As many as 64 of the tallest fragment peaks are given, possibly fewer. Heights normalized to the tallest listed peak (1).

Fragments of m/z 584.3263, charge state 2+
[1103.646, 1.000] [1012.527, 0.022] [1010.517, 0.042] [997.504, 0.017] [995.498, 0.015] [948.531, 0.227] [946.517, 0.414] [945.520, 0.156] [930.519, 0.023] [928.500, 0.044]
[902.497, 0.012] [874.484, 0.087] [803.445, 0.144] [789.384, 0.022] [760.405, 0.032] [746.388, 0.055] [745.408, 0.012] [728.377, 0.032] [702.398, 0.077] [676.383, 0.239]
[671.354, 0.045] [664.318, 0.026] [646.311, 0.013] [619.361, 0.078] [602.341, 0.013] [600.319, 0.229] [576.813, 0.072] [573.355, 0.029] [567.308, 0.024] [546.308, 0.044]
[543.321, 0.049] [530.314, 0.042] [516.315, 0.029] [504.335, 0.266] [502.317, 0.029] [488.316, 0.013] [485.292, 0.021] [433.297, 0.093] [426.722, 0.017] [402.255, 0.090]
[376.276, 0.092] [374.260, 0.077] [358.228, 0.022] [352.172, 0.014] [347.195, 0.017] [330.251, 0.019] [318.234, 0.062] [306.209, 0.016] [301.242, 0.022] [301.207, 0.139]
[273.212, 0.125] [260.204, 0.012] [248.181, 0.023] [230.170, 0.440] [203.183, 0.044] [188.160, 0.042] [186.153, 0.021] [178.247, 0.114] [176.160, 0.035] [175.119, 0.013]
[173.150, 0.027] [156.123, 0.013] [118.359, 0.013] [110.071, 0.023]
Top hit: (tmt)-ATM(ox)DAGK(tmt)
Confidence in the match: confident
Modified residues: a TMT 6/10/11-plex tag on the N-terminus, oxidation on M3 and a TMT 6/10/11-plex tag on K7; Monoisotopic mass: 1166.6371 Da; Bond coverage: 6 of 6; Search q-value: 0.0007; From protein: Adenylate kinase 2, mitochondrial (AK2, P54819); Residues: 66-72; Organism: Homo sapiens
Fragment assignments:
m/z 230.170: intact tag
m/z 273.212: a1
m/z 301.207: b1
m/z 374.260: a2
m/z 376.276: y1
m/z 402.255: b2
m/z 433.297: y2
m/z 485.292: b3-CH4SO
m/z 504.335: y3
m/z 600.319: b4-CH4SO
m/z 619.361: y4
m/z 646.311: b4-H2O
m/z 664.318: b4
m/z 671.354: b5-CH4SO
m/z 702.398: y5-CH4SO
m/z 728.377: b6-CH4SO
m/z 803.445: y6-CH4SO

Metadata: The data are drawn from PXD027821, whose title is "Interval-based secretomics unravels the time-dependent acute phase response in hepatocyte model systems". The sample under study is from Homo sapiens. The study measures time-resolved protein secretion of the hepatocyte cell lines HepG2 and HepaRG after acute-phase stimulation with IL1b or IL6, using short serum-free collection windows over several days. It also tests ADAM and matrix metalloprotease inhibitors, such as TAPI-0, for their effect on cell surface shedding. Samples were multiplexed with TMT labels. Sample conditions: material: secretome (cell culture supernatant). Protease: trypsin. These spectra were measured on Q Exactive.